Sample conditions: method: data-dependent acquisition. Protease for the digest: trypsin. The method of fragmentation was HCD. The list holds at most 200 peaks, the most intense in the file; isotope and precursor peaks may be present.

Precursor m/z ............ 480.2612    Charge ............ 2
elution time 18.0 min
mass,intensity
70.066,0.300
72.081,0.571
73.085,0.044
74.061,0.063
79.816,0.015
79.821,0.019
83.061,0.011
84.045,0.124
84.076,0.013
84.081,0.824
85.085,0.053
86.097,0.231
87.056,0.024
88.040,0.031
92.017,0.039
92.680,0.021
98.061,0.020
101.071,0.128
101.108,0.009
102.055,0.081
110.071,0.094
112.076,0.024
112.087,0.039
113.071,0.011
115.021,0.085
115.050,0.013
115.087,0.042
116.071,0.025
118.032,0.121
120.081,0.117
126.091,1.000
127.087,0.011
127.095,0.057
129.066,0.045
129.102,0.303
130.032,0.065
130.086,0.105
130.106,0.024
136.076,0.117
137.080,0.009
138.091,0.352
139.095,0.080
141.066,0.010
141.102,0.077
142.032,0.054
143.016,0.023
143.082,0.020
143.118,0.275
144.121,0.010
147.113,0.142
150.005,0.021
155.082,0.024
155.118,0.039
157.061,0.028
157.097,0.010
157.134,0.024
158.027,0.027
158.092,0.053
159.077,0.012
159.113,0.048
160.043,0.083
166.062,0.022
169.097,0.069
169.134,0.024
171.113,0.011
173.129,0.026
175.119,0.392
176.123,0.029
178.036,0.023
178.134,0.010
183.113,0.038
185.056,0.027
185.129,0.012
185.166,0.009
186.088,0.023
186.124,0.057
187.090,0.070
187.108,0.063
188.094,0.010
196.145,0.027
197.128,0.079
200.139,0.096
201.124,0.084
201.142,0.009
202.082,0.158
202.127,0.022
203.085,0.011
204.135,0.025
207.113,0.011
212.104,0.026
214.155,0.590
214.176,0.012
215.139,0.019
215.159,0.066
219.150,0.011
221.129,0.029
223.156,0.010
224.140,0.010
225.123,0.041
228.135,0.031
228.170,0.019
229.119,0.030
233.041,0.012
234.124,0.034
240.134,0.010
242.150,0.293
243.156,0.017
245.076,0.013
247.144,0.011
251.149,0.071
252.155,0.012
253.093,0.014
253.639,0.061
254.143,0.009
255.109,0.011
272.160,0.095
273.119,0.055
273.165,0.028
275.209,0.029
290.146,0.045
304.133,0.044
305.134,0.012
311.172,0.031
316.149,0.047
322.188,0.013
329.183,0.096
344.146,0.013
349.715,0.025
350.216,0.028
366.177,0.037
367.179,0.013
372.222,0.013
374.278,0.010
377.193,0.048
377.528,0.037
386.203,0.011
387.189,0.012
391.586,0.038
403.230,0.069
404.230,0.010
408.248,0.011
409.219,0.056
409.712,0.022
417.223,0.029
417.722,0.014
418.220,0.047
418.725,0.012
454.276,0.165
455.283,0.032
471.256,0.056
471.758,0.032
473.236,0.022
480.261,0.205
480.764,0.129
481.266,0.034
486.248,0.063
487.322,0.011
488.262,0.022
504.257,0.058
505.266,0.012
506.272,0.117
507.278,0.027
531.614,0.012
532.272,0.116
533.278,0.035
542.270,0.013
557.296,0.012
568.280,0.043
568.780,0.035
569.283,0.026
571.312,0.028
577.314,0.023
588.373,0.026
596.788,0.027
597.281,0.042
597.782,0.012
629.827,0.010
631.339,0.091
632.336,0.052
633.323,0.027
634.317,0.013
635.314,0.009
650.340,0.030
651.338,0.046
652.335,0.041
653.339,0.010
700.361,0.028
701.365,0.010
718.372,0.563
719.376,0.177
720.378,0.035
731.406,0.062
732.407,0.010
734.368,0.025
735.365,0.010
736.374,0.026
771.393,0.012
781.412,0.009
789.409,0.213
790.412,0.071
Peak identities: immonium V (72.081) | immonium V M+1 (73.085) | immonium E-H2O (84.045) | immonium L/I (86.097) | immonium D (88.040) | immonium E (102.055) | immonium R-NH3 (112.087) | immonium K(ac)-NH3 (126.091) | immonium K(ac)-NH3 M+1 (127.095) | a1 (143.118) | a1 M+1 (144.121) | y1-NH3 (158.092) | y1 (175.119) | y1 M+1 (176.123) | a2 (214.155) | a2 M+1 (215.159) | b2-H2O (224.140) | b2-NH3 (225.123) | b2 (242.150) | b2 M+1 (243.156) | y2-NH3 (273.119) | y2 (290.146) | b3-H2O (311.172) | int. SVE (316.149) | b3 (329.183) | y3-NH3 (386.203) | int. ASVE (387.189) | y3 (403.230) | y3 M+1 (404.230) | precursor-H2O(2+) (471.256) | precursor-H2O(2+) M+1 (471.758) | precursor(2+) (480.261) | precursor(2+) M+1 (480.764) | precursor(2+) M+2 (481.266) | y4 (532.272) | y4 M+1 (533.278) | b5 (557.296) | y5 (631.339) | y6-H2O (700.361) | y6-H2O M+1 (701.365) | y6 (718.372) | y6 M+1 (719.376) | y6 M+2 (720.378) | y7-H2O (771.393) | y7 (789.409) | y7 M+1 (790.412)
Proposed peptide: K[+42.0106]ASVEIDR
Confidence in the match: fairly high
Modifications: acetylation on K1
Chemical formula: C40H70N12O15
Calculated monoisotopic mass: 958.5084 Da
Precursor mass error: -0.5 ppm
Cleavages seen: 7 of 7
Neutral mass: 958.508 Da